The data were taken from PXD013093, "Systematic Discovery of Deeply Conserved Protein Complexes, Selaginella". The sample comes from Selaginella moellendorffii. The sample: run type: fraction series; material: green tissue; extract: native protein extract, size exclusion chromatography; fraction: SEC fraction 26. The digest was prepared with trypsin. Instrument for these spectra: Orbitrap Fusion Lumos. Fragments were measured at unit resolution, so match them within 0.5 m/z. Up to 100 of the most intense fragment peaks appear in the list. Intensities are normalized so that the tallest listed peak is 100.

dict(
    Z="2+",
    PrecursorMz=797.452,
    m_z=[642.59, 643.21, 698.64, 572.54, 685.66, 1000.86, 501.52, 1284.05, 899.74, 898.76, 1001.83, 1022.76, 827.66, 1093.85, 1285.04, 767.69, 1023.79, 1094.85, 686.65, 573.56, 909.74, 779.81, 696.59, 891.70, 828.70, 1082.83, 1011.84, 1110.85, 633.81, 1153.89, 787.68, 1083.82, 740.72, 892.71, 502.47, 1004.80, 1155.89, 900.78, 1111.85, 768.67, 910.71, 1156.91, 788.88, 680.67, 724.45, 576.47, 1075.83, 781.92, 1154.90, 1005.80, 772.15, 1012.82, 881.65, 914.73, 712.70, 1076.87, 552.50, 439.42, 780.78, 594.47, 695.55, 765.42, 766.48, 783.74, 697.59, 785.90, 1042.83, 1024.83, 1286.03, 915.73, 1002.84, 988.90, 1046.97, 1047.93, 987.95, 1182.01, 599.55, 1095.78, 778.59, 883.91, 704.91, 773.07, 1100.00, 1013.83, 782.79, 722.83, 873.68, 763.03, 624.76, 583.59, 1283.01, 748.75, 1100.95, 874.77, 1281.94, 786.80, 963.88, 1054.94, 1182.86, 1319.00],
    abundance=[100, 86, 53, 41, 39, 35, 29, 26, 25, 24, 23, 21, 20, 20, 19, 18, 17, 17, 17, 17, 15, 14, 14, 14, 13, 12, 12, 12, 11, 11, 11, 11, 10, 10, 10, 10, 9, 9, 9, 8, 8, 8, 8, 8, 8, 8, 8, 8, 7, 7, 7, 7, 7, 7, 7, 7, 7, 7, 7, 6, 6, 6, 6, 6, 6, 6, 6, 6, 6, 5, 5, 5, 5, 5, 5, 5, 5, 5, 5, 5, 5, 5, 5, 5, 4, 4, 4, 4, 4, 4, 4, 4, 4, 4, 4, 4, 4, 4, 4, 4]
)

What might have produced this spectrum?
FYPSVTTILAPGSIK
P(correct): 99%

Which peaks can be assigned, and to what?
y5 501.52, y5 iso1 502.47, y6 572.54, y6 iso1 573.56, b5-H2O 576.47, b5 594.47, y13++ 642.59, y7 685.66, y7 iso1 686.65, b6 695.55, b7-H2O 778.59, b8-H2O 891.70, y9 899.74, y9 iso1 900.78, b8 909.74, b8 iso1 910.71, y10 1000.86, y10 iso1 1001.83, b9-H2O 1004.80, b9-H2O iso1 1005.80, b9 1022.76, b9 iso1 1023.79, b10-H2O 1075.83, y11-NH3 1082.83, y11-NH3 iso1 1083.82, b10 1093.85, b10 iso1 1094.85, y13 1284.05, y13 iso1 1285.04

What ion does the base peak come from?
The ion y13++ gives the peak at m/z 642.59; it corresponds to the last 13 residues (PSVTTILAPGSIK), charge 2+.

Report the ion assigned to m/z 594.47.
Ion b5 is the peak at m/z 594.47: the first 5 residues (FYPSV), charge 1+.

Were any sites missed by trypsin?
No missed sites.

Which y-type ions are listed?
y5, y6, y7, y9, y10 and y13.